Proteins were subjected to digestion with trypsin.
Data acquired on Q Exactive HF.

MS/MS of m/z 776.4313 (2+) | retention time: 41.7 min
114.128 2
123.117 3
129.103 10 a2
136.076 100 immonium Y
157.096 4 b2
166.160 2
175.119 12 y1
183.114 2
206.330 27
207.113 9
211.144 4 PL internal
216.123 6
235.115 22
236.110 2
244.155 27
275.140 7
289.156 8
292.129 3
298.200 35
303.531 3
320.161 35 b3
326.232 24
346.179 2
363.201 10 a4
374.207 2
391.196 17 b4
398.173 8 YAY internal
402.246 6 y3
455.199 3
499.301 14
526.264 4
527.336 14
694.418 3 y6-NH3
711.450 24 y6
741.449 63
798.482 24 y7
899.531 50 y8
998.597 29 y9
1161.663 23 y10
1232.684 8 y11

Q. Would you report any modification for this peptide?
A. No, nothing to report.

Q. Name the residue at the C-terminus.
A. It is arginine (R).

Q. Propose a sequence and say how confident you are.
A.
- GVYAYVTSPLVLNR (99%)

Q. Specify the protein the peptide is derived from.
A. CRISPR system Cmr endoribonuclease Cmr4 (cmr4, Q8U1S9), residues 99 to 112.

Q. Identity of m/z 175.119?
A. It is y1 at m/z 175.119: the last residue (R), charge 1+.

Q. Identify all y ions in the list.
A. y1, y3, y6, y7, y8, y9, y10 and y11.